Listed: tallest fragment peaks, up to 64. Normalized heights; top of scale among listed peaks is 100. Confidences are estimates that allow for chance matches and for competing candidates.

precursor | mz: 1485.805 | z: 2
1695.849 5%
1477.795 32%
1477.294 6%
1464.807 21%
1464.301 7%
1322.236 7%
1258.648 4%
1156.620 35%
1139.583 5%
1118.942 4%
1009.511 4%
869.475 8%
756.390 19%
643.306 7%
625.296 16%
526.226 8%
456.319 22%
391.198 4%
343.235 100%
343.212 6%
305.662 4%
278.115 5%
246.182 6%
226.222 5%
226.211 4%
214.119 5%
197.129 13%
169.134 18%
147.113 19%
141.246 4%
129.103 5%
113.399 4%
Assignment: (+43.01)-AVDQSVLLMRPEAELSAATVYNLLPVK 0.40
Assignments:
- 343.235: y3
- 1156.620: b10
- 456.319: y4
- 147.113: y1
- 756.390: b7
- 169.134: int. PV-CO
- 625.296: b6-H2O
- 197.129: int. PV
- 869.475: b8
- 526.226: b5-H2O
- 643.306: b6
- 246.182: y2
- 1477.294: p-NH3 2+
- 278.115: int. YN
- 214.119: b2
- 129.103: y1-H2O
- 1139.583: b10-NH3
- 391.198: int. YNL

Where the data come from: The sample under study is from Mus musculus. Recorded for this sample: strain: NIH3T3; material: cell lysate; extract: biotinylated 20(S)-hydroxycholesterol probe pulldown. Digest: trypsin. Fragmentation used: HCD.